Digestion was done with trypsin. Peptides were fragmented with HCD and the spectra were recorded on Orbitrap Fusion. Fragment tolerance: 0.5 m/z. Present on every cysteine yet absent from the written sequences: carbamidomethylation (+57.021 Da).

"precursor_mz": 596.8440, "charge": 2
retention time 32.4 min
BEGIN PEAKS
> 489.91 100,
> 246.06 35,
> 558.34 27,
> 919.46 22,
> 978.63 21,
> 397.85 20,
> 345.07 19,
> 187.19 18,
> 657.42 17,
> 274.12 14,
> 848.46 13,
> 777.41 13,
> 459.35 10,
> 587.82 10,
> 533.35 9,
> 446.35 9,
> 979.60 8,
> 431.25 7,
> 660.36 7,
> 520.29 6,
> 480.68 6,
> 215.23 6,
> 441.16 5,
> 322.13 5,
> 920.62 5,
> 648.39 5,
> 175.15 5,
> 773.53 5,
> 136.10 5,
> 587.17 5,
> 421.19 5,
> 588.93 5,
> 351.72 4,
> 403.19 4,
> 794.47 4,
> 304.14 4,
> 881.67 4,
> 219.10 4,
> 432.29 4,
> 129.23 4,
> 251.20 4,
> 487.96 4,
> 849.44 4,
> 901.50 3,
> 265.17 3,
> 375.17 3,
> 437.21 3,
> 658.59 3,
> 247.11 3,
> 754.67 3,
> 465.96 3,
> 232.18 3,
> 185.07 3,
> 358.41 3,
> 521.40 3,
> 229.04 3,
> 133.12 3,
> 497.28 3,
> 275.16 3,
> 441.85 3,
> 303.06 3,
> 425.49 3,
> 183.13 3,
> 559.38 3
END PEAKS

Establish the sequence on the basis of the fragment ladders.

The neutral mass of the precursor (m/z 596.8440, 2+) is 1191.673 Da.

From the C-terminus, the y series, with water plus one proton (19.018) as its origin:
y1 175.15: +156.13 = R
y2 232.18: +57.03 = G
y3 345.07: +112.89 = L/I
y 459.35: +114.28 = a gap consistent with N, or G + G
y 558.34: +98.99 = V
y 657.42: +99.08 = V
y 794.47: +137.05 = H
y 978.63: +184.16 = tentatively A + L/I, or P + S, order unknown
Difference between MH+ and the last y ion: 214.05 = tentatively D + V, or L/I + T, order unknown

That gives {214.05}{184.16}HVV{114.28}LGR; these steps do not settle the rest. Read L as L or I.

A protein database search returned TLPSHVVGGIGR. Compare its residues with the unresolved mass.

TL weighs 214.132, for the gap of 214.05.
PS weighs 184.085, for the gap of 184.16.
GG weighs 114.043, for the gap of 114.28.
Whole peptide: calculated 1191.672 Da, measured 1191.673.

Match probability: 0.99
Peak identities: 489.91: y10²⁺, 558.34: y6, 978.63: y10, 397.85: y8²⁺, 345.07: y3, 187.19: a2, 657.42: y7, 848.46: b9, 777.41: y8-NH3, 459.35: y5, 587.82: parent-H2O²⁺, 979.60: y10 iso1, 175.15: y1, 773.53: b8-H2O, 794.47: y8, 849.44: b9 iso1, 658.59: y7 iso1, 232.18: y2, 559.38: y6 iso1